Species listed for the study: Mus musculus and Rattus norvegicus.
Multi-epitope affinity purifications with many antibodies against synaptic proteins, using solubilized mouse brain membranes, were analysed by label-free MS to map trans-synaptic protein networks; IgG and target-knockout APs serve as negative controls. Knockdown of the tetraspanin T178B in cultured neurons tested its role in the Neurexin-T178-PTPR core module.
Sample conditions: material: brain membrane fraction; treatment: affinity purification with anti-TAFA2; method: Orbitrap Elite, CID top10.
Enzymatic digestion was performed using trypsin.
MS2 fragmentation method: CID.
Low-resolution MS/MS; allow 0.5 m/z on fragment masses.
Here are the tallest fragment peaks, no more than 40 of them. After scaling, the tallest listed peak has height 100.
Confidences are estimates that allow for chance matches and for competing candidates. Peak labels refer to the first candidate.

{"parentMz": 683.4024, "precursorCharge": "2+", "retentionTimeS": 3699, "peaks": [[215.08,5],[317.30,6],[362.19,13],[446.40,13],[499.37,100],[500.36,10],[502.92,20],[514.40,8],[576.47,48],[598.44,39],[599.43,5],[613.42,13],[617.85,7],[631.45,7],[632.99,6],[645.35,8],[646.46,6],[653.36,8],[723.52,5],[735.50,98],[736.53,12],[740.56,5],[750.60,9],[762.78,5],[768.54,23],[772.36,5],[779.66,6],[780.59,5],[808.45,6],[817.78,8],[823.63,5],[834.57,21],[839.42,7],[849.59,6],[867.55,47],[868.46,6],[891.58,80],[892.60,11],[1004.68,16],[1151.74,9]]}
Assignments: y5+ = 499.37; y6+ +V = 598.44; y7+ +H = 735.50; y8+ +V = 834.57; y9+ +G = 891.58; y9++ = 446.40; y10+ +I = 1004.68; y10++ = 502.92; y11+ +F = 1151.74; y11++ = 576.47; y12++ +L = 632.99; b3+ +TLF = 362.19; b6+ +IGV = 631.45; b7+ +H = 768.54; b8+ +V = 867.55; b5-H2O+ = 514.40; b6-H2O+ = 613.42; b7-H2O+ = 750.60; b8-H2O+ = 849.59; a7+ = 740.56; y5+ isotope = 500.36; y6+ isotope = 599.43; y7+ isotope = 736.53; b8+ isotope = 868.46; y9+ isotope = 892.60
Best candidate: TLFIGVHVPLGGR
Reliability: 0.99
Error: -1.9 ppm | Cleavages seen: 8 of 12 | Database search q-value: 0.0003 | Residues the ladder does not order: P9-R13